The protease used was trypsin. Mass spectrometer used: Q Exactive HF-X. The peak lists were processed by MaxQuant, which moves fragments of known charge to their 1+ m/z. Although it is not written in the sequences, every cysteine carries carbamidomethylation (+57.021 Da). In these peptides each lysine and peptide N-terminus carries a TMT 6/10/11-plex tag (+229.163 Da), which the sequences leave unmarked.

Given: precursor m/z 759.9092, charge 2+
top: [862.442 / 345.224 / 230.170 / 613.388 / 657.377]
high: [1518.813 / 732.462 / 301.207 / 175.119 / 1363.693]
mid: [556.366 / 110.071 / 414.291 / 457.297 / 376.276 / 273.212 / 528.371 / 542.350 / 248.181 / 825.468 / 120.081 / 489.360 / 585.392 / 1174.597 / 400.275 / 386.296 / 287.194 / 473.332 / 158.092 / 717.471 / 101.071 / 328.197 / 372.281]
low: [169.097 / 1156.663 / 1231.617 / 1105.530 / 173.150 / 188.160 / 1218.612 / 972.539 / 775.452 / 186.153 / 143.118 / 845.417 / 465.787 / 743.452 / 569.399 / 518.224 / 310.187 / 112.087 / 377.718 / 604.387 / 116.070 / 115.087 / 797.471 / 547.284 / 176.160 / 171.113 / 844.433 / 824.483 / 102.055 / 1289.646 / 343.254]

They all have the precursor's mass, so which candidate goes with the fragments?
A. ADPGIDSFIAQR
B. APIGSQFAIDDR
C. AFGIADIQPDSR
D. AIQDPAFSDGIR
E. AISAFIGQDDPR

Answer: D
Matched b and y ions: 3 for A, 3 for B, 3 for C, 14 for D and 5 for E.

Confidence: 99%
Peak labels: 175.12 = y1 | 345.22 = y3 | 547.28 = y5 | 862.44 = y8 | 1105.53 = y10 | 1218.61 = y11 | 301.21 = b1 | 414.29 = b2 | 542.35 = b3 | 657.38 = b4 | 825.47 = b6 | 972.54 = b7 | 1174.60 = b9 | 1231.62 = b10 | 158.09 = y1-NH3 | 328.20 = y3-NH3 | 844.43 = y8-H2O | 845.42 = y8-NH3 | 273.21 = a1 | 386.30 = a2 | 797.47 = a6 | 1518.81 = p | 143.12 = int GI-CO | 169.10 = int PA | 171.11 = int GI | 518.22 = int PAFSD | 101.07 = imm Q | 112.09 = imm R-NH3 | 120.08 = imm F | 230.17 = tag ion